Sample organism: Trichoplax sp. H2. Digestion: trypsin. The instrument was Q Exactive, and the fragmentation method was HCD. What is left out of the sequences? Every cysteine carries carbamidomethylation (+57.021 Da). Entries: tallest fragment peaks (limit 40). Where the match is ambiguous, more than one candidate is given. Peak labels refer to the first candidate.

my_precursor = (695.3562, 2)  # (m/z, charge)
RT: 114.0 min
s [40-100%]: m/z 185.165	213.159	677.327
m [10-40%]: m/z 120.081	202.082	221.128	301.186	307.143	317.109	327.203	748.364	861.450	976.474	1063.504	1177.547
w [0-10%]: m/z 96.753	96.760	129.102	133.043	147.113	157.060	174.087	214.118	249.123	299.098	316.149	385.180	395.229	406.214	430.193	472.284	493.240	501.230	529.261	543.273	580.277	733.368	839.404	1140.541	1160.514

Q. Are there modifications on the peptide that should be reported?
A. Modifications to report: none.

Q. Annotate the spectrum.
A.
129.102: y1-H2O
133.043: imm. C(cam)
147.113: y1
174.087: internal NS-CO
185.165: a2
202.082: internal NS
213.159: b2
214.118: internal VN
299.098: internal NSD-H2O
307.143: y2
316.149: internal SDI
317.109: internal NSD
327.203: b3
406.214: y3
430.193: internal NSDI
493.240: y4
529.261: b5
580.277: y5
677.327: y6
748.364: y7
861.450: y8
976.474: y9
1063.504: y10
1160.514: y11-NH3
1177.547: y11

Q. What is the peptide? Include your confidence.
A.
1. LVNSDIAPSSVCK (0.99)

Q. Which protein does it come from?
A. Prosaposin (TRIADDRAFT_64348, B3SAT1, Trichoplax adhaerens), residues 406 to 418.

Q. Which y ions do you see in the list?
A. y1, y2, y3, y4, y5, y6, y7, y8, y9, y10 and y11.

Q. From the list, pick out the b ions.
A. b2, b3 and b5.

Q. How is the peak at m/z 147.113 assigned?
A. m/z 147.113 represents y1, namely the last residue (K), charge 1+.